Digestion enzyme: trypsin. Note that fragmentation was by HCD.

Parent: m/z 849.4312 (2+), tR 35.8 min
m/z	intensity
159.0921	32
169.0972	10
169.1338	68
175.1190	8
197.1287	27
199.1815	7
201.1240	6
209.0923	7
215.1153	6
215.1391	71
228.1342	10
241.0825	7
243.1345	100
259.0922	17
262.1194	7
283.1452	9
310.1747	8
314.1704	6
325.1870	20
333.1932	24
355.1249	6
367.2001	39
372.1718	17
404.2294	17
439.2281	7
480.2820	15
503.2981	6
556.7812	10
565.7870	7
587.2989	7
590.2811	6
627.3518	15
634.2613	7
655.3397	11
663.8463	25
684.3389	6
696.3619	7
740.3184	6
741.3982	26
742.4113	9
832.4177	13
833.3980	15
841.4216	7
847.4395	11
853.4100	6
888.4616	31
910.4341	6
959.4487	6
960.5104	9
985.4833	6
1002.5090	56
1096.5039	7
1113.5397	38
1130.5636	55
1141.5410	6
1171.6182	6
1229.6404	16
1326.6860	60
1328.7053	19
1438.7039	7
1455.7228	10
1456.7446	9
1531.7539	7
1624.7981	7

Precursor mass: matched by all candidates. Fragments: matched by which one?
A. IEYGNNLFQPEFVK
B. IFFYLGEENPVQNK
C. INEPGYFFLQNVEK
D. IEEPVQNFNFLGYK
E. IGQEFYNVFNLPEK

Candidate D: IEEPVQNFNFLGYK.

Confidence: 0.99
Peak annotations: b_2 243.1345, a_2 215.1391, internal PV-CO 169.1338, y_11 1326.6860, y_8 1002.5090, y_9 1130.5636, y_3 367.2001, y_9-NH3 1113.5397, y_7 888.4616, internal PV 197.1287, y_6 741.3982, y_11++ 663.8463, internal PVQ 325.1870, internal EE 259.0922, b_3 372.1718, y_10 1229.6404, y_4 480.2820, y_5 627.3518, y_11-NH3++ 655.3397, internal VQ 228.1342, y_12 1455.7228, y_2 310.1747, internal NF 262.1194, y_9++ 565.7870, internal PVQN 439.2281, y_12-NH3 1438.7039, b_6 696.3619, internal EE-H2O 241.0825, y_8-NH3 985.4833